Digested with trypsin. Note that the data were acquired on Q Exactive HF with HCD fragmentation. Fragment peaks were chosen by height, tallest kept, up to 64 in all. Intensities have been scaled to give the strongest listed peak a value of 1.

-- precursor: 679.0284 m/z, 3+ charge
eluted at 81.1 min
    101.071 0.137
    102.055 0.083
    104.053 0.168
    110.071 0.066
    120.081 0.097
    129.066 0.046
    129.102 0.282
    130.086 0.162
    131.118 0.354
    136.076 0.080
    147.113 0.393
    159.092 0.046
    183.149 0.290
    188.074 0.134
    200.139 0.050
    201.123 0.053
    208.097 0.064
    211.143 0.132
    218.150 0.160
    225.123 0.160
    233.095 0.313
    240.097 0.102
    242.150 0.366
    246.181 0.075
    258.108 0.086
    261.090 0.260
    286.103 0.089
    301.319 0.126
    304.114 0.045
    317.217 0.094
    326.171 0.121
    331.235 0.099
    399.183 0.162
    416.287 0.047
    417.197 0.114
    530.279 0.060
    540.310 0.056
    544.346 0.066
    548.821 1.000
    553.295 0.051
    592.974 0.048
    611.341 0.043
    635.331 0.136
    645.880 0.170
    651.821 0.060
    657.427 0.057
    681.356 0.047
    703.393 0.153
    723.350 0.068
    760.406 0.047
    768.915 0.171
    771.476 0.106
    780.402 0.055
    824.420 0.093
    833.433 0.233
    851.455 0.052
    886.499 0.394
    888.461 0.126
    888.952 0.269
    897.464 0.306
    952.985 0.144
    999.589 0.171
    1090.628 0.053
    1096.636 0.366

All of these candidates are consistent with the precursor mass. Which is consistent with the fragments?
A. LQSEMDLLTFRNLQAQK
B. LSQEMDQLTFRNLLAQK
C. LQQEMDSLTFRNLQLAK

The answer is C, LQQEMDSLTFRNLQLAK. Matches among the b and y ions: 3 for A, 3 for B and 10 for C.

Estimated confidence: 99%
Peak labels:
| m/z | ion |
|---|---|
| 147.113 | y1 |
| 218.150 | y2 |
| 331.235 | y3 |
| 1090.628 | y9 |
| 645.880 | y11²⁺ |
| 703.393 | y12²⁺ |
| 768.915 | y13²⁺ |
| 833.433 | y14²⁺ |
| 897.464 | y15²⁺ |
| 242.150 | b2 |
| 129.102 | y1-H2O |
| 130.086 | y1-NH3 |
| 200.139 | y2-H2O |
| 201.123 | y2-NH3 |
| 760.406 | y13-NH3²⁺ |
| 888.461 | y15-H2O²⁺ |
| 888.952 | y15-NH3²⁺ |
| 952.985 | y16-NH3²⁺ |
| 225.123 | b2-NH3 |
| 723.350 | b12-H2O²⁺ |
| 417.197 | internal DSLT |
| 101.071 | Q immonium |
| 102.055 | E immonium |
| 104.053 | M immonium |
| 120.081 | F immonium |